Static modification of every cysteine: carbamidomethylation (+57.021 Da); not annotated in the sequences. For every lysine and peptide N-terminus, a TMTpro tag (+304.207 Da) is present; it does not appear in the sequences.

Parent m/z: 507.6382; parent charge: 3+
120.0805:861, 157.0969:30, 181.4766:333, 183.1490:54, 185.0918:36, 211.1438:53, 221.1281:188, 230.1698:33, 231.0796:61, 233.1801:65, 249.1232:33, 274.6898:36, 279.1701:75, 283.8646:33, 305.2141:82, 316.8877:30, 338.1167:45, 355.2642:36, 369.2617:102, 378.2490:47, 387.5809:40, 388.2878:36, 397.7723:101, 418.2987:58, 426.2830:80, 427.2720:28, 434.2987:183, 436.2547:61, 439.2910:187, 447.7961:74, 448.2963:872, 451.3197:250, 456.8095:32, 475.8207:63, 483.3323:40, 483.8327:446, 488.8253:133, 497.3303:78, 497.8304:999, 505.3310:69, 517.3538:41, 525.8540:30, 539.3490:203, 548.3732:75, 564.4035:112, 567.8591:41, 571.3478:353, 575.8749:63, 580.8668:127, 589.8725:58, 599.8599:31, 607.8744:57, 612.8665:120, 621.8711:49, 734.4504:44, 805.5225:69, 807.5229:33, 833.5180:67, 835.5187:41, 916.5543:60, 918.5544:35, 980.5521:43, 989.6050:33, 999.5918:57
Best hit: KGTVM(+15.99)TFL
Match confidence: high, 95%
Not ruled out: none in contention
Intensity explained: 53%
Bonds covered: 6 of 7
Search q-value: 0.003
Taxon: Mus musculus
Precursor neutral mass: 1519.893 Da
Peaks accounted for:
- y2 +FL, 279.1701
- b1++ +K, 369.2617
- b2++ +G, 397.7723
- b3++ +T, 448.2963
- b4++ +V, 497.8304
- b5++ +M(+15.99), 571.3478
- b6++ +T, 621.8711
- b3-H2O++, 439.2910
- b4-H2O++, 488.8253
- b6-H2O++, 612.8665
- int. TF-CO, 221.1281
- int. TF, 249.1232
- F immonium, 120.0805
- intact tag, 305.2141

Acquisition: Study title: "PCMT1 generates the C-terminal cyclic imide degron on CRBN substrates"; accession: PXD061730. Organisms in this study: Homo sapiens and Mus musculus. Sample conditions: run type: fraction series; material: hippocampus; tmt channels: wild type and Crbn knockout mice (4 each); fraction: 4. Protease: trypsin. Acquisition details: instrument Orbitrap Eclipse, fragmentation HCD.